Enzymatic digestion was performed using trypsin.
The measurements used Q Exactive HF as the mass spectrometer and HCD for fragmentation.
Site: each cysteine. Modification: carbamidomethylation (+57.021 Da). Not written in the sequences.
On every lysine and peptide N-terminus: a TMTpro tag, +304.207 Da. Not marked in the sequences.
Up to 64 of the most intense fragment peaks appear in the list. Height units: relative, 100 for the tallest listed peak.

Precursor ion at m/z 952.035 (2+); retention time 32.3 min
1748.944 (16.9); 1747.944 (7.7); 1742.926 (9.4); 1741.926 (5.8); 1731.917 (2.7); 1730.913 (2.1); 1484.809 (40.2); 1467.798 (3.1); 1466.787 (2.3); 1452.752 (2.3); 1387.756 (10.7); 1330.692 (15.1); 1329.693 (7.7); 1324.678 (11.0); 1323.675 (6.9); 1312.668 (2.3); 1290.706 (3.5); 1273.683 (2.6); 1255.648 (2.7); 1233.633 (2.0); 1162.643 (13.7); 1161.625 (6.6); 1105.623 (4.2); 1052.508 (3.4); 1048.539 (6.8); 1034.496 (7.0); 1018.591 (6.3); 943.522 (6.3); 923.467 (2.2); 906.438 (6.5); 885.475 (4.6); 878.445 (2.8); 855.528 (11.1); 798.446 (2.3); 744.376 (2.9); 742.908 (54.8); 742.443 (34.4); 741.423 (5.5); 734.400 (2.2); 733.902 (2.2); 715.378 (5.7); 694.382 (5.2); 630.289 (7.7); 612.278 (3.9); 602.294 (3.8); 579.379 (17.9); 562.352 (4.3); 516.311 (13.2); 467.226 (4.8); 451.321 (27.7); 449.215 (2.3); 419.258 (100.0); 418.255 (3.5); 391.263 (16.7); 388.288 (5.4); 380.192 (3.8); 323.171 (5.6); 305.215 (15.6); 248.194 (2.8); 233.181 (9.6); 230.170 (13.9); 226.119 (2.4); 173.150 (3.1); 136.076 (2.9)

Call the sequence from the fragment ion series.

Taking the precursor at m/z 952.035 with its charge of 2+, we get a neutral mass of 1902.055 Da.

y ladder, read from the C-terminal end, beginning with water plus a proton (19.018):
y1 451.321: +432.303 = K(+304.21)
y2 579.379: +128.058 = Q
y3 742.443: +163.064 = Y
y4 855.528: +113.085 = L/I
y5 1018.591: +163.063 = Y
y6 1105.623: +87.032 = S
y7 1162.643: +57.020 = G
y8 1290.706: +128.063 = Q
y9 1387.756: +97.050 = P
y10 1484.809: +97.053 = P
MH+ - last y ion: 418.25 = N with the terminal +304.21

Beginning at a proton (1.007), read the b ions from the N-terminus:
b1 419.258: +418.251 = N with the terminal +304.21
b2 516.311: +97.053 = P
b4 741.423: +225.112 = a gap that fits P + Q (order open)
b5 798.446: +57.023 = G
b6 885.475: +87.029 = S
b7 1048.539: +163.064 = Y
b8 1161.625: +113.086 = L/I
b9 1324.678: +163.053 = Y
b10 1452.752: +128.074 = Q
Remainder from the last b ion to MH+ minus water: 432.30 = K(+304.21)

Record: peptide NPPQGSYIYQK, matched; mass 1902.050 Da, calculated. These steps cannot tell L from I.

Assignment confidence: 99%
Annotated peaks: 419.258 b1; 742.908 y10++; 1484.809 y10; 742.443 y3; 451.321 y1; 579.379 y2; 391.263 a1; 305.215 tag ion; 1162.643 y7; 516.311 b2; 855.528 y4; 1324.678 b9; 1387.756 y9; 630.289 internal PPQGSY; 1048.539 b7; 1161.625 b8; 943.522 parent-NH3++; 1018.591 y5; 323.171 internal PPQ; 741.423 b4; 694.382 y9++; 467.226 internal PPQGS; 885.475 b6; 562.352 y2-NH3; 1105.623 y6; 380.192 internal PPQG; 1290.706 y8; 1467.798 y10-H2O 13C; 136.076 imm. Y; 1273.683 y8-NH3; 226.119 internal PQ; 798.446 b5; 1466.787 y10-H2O; 1452.752 b10; 734.400 y10-NH3++; 733.902 y10-H2O++